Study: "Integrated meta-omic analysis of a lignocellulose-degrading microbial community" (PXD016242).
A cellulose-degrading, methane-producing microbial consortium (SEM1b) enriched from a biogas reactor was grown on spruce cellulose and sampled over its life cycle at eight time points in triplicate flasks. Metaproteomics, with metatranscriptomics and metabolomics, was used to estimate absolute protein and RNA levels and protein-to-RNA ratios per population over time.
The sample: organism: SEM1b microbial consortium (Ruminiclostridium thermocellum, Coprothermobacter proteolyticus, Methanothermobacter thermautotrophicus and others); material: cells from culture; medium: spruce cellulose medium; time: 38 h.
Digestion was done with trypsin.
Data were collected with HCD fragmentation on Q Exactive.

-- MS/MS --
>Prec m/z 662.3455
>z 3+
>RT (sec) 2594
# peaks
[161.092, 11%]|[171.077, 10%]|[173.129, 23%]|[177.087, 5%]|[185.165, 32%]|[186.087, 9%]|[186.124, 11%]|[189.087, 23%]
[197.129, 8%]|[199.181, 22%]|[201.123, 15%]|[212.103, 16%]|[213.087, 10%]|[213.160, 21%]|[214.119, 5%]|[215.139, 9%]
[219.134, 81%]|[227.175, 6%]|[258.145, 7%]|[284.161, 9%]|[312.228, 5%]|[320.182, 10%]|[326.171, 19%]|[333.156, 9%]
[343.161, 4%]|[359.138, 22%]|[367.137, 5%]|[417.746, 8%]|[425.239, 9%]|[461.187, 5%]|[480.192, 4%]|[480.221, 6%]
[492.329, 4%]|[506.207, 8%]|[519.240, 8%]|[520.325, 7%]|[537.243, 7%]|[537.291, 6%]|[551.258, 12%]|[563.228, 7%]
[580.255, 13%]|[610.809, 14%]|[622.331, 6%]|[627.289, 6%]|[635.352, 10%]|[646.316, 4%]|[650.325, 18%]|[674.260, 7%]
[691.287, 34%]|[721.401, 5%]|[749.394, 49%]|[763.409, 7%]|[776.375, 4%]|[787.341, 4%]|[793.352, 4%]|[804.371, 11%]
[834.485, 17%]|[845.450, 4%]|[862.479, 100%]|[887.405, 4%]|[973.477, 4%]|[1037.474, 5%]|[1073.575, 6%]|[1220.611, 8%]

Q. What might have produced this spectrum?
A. VIVAHDNIPNM[Oxidation]FGQITSL
Confidence: secure, 99%

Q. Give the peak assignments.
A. 161.092 (TS-CO internal); 171.077 (TS-H2O internal); 185.165 (a2); 186.087 (GQ internal); 189.087 (TS internal); 197.129 (IT-H2O internal); 201.123 (y2-H2O); 212.103 (PN internal); 213.160 (b2); 215.139 (IT internal); 219.134 (y2); 312.228 (b3); 320.182 (y3); 333.156 (FGQ internal); 343.161 (DNI internal); 359.138 (PNM[Oxidation] internal); 367.137 (HDN internal); 480.192 (M[Oxidation]FGQ internal); 480.221 (HDNI internal); 492.329 (a5); 506.207 (PNM[Oxidation]F internal); 520.325 (b5); 537.291 (b10++); 563.228 (PNM[Oxidation]FG internal); 610.809 (b11++); 635.352 (b6); 691.287 (PNM[Oxidation]FGQ internal); 721.401 (a7); 749.394 (b7); 834.485 (a8); 845.450 (b8-NH3); 862.479 (b8); 1073.575 (b10); 1220.611 (b11)

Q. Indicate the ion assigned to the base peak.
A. The peak at m/z 862.479 is b8: the first 8 residues (VIVAHDNI), charge 1+.

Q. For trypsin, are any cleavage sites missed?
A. Zero.